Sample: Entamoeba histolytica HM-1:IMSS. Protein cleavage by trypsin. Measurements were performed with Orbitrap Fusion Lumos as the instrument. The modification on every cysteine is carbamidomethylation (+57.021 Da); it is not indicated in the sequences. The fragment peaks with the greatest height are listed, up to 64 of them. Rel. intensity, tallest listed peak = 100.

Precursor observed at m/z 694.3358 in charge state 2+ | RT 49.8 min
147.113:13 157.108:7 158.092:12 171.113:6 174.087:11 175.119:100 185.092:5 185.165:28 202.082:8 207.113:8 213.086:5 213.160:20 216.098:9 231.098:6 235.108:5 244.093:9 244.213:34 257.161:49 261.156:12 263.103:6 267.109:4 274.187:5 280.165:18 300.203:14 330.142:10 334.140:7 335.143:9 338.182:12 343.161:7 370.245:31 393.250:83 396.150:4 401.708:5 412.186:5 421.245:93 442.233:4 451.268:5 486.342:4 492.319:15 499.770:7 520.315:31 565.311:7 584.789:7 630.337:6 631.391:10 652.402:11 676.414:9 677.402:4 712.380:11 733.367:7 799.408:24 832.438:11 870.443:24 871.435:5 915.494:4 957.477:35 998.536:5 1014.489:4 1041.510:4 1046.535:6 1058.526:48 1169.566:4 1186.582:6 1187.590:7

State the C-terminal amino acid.
R, that is, arginine.

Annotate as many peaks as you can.
  175.119 y1
  338.182 y2
  451.268 y3
  565.311 y4
  712.380 y5
  799.408 y6
  870.443 y7
  957.477 y8
  1058.526 y9
  1186.582 y10
  202.082 b2
  330.142 b3
  157.108 y1-H2O
  158.092 y1-NH3
  1041.510 y9-NH3
  1169.566 y10-NH3
  584.789 y10-H2O++
  174.087 a2
  1187.590 y10 13C

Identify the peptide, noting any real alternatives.
NSQTSASFNIYR (prob. 0.99)

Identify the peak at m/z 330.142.
That peak, m/z 330.142, is b3: the first 3 residues (NSQ), charge 1+.

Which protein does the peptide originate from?
Heat shock protein 70, putative (EHI_198320, C4MA95), residues 463 to 474.

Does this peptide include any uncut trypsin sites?
No.

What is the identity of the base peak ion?
What appears at m/z 175.119 is y1, namely the last residue (R), charge 1+.